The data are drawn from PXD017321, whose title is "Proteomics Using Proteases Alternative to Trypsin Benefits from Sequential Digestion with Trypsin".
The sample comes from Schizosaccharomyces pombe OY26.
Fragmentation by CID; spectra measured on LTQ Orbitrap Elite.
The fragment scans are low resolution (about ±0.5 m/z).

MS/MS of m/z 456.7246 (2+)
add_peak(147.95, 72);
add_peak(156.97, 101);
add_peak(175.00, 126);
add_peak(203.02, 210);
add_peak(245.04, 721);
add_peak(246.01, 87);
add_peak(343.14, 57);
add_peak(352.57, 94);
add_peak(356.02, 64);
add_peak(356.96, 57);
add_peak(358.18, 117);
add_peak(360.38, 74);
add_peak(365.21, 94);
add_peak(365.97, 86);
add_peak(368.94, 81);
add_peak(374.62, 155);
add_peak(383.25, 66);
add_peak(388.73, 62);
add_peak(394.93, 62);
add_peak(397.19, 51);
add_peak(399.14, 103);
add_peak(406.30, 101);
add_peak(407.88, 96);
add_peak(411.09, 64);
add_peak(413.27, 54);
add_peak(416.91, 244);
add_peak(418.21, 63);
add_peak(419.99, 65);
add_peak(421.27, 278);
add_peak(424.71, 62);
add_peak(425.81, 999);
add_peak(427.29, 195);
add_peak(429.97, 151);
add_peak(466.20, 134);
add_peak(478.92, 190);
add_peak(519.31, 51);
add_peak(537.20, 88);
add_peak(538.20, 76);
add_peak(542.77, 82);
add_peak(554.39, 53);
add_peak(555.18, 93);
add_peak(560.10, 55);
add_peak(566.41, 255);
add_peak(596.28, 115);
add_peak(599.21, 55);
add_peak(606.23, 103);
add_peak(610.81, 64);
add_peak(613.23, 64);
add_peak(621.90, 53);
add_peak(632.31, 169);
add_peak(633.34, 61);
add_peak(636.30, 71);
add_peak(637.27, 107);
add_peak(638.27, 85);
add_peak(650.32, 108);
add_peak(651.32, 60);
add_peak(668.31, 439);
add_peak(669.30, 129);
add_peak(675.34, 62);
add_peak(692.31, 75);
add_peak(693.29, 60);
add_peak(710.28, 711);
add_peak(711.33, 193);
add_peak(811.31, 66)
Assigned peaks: 147.95 is y1 | 245.04 is y2 | 358.18 is y3 | 596.28 is y5 | 710.28 is y6 | 811.31 is y7 | 406.30 is y7++ | 203.02 is b2 | 418.21 is b4 | 555.18 is b5 | 668.31 is b6 | 692.31 is y6-H2O | 537.20 is b5-H2O | 650.32 is b6-H2O | 175.00 is a2 | 669.30 is b6 M+1 | 711.33 is y6 M+1
Proposed peptide: TTNTHLPE, 99%
Formula: C38H61N11O15; Share of listed intensity explained: 39%; Protein's organism: Schizosaccharomyces pombe; Measured neutral mass: 911.435 Da